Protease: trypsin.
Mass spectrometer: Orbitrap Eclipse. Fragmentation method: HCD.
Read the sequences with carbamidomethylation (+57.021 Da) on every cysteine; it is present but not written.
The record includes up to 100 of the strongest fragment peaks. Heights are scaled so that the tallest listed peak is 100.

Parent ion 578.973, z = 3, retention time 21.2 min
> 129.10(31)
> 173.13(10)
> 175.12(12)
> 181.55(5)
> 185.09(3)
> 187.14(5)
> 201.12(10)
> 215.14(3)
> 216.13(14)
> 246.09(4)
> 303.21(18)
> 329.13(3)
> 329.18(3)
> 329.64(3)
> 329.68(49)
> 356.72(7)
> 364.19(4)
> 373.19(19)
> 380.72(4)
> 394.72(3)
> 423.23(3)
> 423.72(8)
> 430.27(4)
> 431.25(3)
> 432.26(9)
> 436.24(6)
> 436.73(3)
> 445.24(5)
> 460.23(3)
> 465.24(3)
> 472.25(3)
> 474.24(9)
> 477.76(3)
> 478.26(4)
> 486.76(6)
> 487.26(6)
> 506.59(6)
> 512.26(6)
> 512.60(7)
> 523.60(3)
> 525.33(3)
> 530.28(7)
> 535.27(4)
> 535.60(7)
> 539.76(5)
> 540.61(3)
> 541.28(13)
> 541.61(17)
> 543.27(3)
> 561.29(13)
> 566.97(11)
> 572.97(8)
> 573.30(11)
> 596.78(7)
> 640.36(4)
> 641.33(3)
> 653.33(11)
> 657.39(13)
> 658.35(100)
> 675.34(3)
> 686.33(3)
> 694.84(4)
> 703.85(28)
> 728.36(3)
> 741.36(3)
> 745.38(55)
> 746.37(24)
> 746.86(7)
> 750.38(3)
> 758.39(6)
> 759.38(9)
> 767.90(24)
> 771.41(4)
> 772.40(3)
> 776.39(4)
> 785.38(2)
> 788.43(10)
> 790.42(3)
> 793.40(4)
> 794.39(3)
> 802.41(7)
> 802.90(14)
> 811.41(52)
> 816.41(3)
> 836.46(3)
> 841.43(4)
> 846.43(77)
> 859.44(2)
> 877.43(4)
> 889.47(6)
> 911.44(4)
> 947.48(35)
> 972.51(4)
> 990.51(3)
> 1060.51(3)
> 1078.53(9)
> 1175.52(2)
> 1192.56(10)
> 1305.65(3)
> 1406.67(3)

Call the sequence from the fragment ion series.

Taking the precursor at m/z 578.973 with its charge of 3+, we get a neutral mass of 1733.897 Da.

Start at 19.018 (water plus a proton) and follow the y series from the C-terminus:
y1 175.12: +156.10 = R
y2 303.21: +128.09 = K
y3 432.26: +129.05 = E
y4 561.29: +129.03 = E
y5 658.35: +97.06 = P
y6 745.38: +87.03 = S
y7 846.43: +101.05 = T
y8 947.48: +101.05 = T
y9 1078.53: +131.05 = M
y10 1192.56: +114.03 = N
y11 1305.65: +113.09 = L/I
Gap between the last y ion and the whole peptide (MH+): 429.25 = a gap (residues unknown)

With a proton (1.007) as the starting point, the b ladder from the N-terminus reads:
b2 201.12: +200.11 = perhaps L/I + S, or T + V (order unknown)
b4 430.27: +229.15 = perhaps K + T (order unknown)
b6 657.39: +227.12 = perhaps A + R, or L/I + N, or Q + V (order unknown)
b7 788.43: +131.04 = M
b8 889.47: +101.04 = T

These steps get as far as [gap 200.11][gap 229.15]LNMTTSPEEKR, leaving the gaps open. Read L as L or I.

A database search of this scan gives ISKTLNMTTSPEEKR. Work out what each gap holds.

Gap 200.11 -> IS (200.116)
Gap 229.15 -> KT (229.143)
Whole peptide: calculated 1733.898 Da, measured 1733.897.

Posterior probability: 0.99
Explained peaks: 173.13 -> a(2), 175.12 -> y(1), 185.09 -> SP internal, 187.14 -> TL-CO internal, 201.12 -> b(2), 215.14 -> TL internal, 216.13 -> SK internal, 246.09 -> NM internal, 303.21 -> y(2), 329.68 -> y(5)^2+, 364.19 -> y(6)-H2O^2+, 373.19 -> y(6)^2+, 394.72 -> b(7)^2+, 423.72 -> y(7)^2+, 430.27 -> b(4), 432.26 -> y(3), 436.24 -> b(8)-H2O^2+, 436.73 -> b(8)-NH3^2+, 445.24 -> b(8)^2+, 465.24 -> y(8)-H2O^2+, 474.24 -> y(8)^2+, 486.76 -> b(9)-H2O^2+, 487.26 -> b(9)-H2O^2+ isotope, 512.26 -> y(13)^3+, 512.60 -> y(13)^3+ isotope, 530.28 -> b(10)-H2O^2+, 539.76 -> y(9)^2+, 541.28 -> y(14)^3+, 541.61 -> y(14)^3+ isotope, 561.29 -> y(4), 572.97 -> prec-H2O^3+, 573.30 -> prec-NH3^3+, 596.78 -> y(10)^2+, 641.33 -> y(5)-NH3, 653.33 -> y(11)^2+, 657.39 -> b(6), 658.35 -> y(5), 694.84 -> y(12)-H2O^2+, 703.85 -> y(12)^2+, 728.36 -> y(6)-NH3, 745.38 -> y(6), 759.38 -> y(13)-NH3^2+, 767.90 -> y(13)^2+, 771.41 -> b(7)-NH3, 788.43 -> b(7), 802.41 -> y(14)-H2O^2+, 802.90 -> y(14)-NH3^2+, 811.41 -> y(14)^2+, 846.43 -> y(7), 889.47 -> b(8), 947.48 -> y(8), 972.51 -> b(9)-H2O, 1078.53 -> y(9), 1192.56 -> y(10), 1305.65 -> y(11)